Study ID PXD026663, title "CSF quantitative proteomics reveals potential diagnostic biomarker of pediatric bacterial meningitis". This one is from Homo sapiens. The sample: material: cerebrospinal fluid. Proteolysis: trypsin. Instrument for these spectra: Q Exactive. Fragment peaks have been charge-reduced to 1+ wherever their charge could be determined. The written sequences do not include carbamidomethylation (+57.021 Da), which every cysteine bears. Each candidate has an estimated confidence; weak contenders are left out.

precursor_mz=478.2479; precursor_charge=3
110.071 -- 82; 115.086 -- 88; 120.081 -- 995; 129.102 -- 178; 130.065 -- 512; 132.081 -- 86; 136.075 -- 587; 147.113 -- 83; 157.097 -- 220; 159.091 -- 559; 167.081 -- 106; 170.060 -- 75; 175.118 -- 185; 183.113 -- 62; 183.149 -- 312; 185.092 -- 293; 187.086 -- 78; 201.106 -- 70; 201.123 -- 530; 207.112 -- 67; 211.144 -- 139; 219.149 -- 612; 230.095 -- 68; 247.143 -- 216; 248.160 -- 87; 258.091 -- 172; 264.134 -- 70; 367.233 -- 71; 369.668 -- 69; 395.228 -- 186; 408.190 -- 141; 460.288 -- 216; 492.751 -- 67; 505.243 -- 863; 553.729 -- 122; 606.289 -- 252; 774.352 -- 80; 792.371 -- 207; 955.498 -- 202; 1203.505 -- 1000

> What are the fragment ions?
147.113	y1
248.160	y2
408.190	y3
505.243	y4
606.289	y5
792.371	y6
247.143	b2
129.102	y1-H2O
774.352	y6-H2O
492.751	y8-H2O++
219.149	a2
157.097	int. PS-CO
167.081	int. PS-H2O
183.149	int. PL-CO
185.092	int. PS
211.144	int. PL
230.095	int. PC-CO
258.091	int. PC
395.228	int. PSPL
120.081	imm F
159.091	imm W

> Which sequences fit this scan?
1. VFPSPLWTPCTK: 0.99

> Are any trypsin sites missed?
No.

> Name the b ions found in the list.
b2.

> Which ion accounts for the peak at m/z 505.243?
The ion at m/z 505.243 is y4, corresponding to the last 4 residues (PCTK), charge 1+.